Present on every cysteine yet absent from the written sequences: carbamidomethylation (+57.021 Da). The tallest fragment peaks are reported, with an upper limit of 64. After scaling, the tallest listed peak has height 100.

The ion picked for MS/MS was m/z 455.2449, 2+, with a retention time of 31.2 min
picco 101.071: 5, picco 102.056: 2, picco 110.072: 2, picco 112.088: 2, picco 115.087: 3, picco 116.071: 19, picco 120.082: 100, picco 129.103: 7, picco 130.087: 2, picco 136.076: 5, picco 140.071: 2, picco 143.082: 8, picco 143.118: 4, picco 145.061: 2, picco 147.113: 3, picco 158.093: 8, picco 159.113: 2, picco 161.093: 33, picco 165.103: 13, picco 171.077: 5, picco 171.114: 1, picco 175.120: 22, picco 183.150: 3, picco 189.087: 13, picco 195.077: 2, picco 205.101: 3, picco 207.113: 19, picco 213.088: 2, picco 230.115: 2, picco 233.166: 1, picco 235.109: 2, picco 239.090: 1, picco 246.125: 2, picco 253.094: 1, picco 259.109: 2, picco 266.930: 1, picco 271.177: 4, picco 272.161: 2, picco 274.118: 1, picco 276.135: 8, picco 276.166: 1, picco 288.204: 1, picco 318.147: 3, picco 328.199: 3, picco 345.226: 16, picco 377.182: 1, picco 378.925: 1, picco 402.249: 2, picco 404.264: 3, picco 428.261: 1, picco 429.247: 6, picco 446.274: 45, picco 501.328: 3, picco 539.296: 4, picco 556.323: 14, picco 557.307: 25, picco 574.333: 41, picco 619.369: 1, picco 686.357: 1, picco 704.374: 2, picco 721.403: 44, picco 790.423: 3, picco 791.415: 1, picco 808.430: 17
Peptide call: TSFQTGLR - 99%
Chemical formula: C39H64N12O13
Mass error: +4.0 ppm
Share of listed intensity explained: 81%
Backbone bonds with an ion: 7 of 7
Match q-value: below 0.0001
Neutral mass: 908.475 Da
Order not shown by the fragments: none
Peaks accounted for: 175.12 (y_1 +R) | 288.20 (y_2 +L) | 345.23 (y_3 +G) | 446.27 (y_4 +T) | 574.33 (y_5 +Q) | 721.40 (y_6 +F) | 808.43 (y_7 +S) | 189.09 (b_2 +TS) | 158.09 (y_1-NH3) | 271.18 (y_2-NH3) | 328.20 (y_3-NH3) | 428.26 (y_4-H2O) | 429.25 (y_4-NH3) | 556.32 (y_5-H2O) | 557.31 (y_5-NH3) | 704.37 (y_6-NH3) | 790.42 (y_7-H2O) | 791.42 (y_7-NH3) | 171.08 (b_2-H2O) | 318.15 (b_3-H2O) | 161.09 (a_2) | 143.12 (internal GL-CO) | 171.11 (internal GL) | 207.11 (internal SF-CO) | 230.12 (internal QT) | 235.11 (internal SF) | 272.16 (internal TGL) | 276.14 (internal FQ) | 377.18 (internal FQT) | 101.07 (immonium Q) | 112.09 (immonium R-NH3) | 120.08 (immonium F)

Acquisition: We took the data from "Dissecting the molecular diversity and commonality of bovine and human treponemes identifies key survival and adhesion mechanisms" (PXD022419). Sample conditions: material: cell pellet. The digesting enzyme was trypsin. The peptides were measured on Q Exactive.